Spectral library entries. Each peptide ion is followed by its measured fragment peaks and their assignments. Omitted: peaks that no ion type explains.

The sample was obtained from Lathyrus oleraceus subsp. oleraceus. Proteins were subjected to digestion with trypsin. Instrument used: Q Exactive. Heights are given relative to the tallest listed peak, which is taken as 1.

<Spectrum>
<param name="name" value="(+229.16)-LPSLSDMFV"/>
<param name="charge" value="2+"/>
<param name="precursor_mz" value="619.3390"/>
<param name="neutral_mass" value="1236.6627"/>
<masses>118.086 120.081 167.081 185.092 203.066 230.170 265.155 280.165 298.176 315.259 343.254 385.207 440.307 499.345 500.235 509.329 527.339 612.428 622.413 640.423 709.443 727.454 824.473 842.482 945.526 973.524</masses>
<heights>0.02 0.92 0.02 0.04 0.03 0.36 0.11 0.02 0.02 0.25 0.58 0.02 0.03 0.03 0.12 0.16 0.35 0.06 0.02 0.11 0.04 0.05 0.05 1.00 0.03 0.05</heights>
<assignment>"y1" "imm F" "int(PS-H2O)" "int(PS)" "int(SD)" "intact tag" "y2" "int(PSL-H2O)" "int(PSL)" "a1" "b1" "int(PSLS)" "b2" "a3" "int(PSLSD)" "b3-H2O" "b3" "a4" "b4-H2O" "b4" "b5-H2O" "b5" "b6-H2O" "b6" "a7" "b7"</assignment>
</Spectrum>
ID confidence: 99%